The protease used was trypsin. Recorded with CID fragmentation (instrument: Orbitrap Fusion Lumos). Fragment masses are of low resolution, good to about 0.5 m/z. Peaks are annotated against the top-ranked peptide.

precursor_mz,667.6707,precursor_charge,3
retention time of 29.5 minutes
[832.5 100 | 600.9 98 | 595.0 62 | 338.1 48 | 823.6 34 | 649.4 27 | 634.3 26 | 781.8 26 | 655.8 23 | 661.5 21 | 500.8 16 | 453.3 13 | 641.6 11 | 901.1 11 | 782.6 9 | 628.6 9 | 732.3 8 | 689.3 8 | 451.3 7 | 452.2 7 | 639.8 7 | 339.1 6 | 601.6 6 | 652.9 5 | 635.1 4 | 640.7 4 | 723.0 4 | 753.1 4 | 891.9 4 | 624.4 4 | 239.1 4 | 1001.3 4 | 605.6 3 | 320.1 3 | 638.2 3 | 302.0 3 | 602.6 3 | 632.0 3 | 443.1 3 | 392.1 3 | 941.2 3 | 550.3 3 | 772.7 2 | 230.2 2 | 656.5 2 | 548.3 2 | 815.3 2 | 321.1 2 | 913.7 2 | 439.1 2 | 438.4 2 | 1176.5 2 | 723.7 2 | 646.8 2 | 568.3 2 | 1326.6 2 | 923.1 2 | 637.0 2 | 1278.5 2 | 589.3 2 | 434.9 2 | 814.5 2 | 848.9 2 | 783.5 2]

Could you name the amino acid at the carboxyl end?
That is arginine (R).

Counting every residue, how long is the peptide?
Peptide length = 14 residues.

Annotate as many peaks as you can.
ion	m/z
y2 or b3	338.1
b4	439.1
y3	453.3
y5++	500.8
y12-H2O+++	595.0
y12+++	600.9
b6	624.4
y7++	639.8
y8++	689.3
y10++	781.8
b12-H2O++ or y11-H2O++	823.6
y11++ or b12++	832.5
y12-H2O++	891.9
y12++	901.1
b9	1001.3

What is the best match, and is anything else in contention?
VTHTGQVYDDK(tmtpro)DYR [0.98]

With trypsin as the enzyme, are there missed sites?
The chain stayed uncut after K11, which makes 1.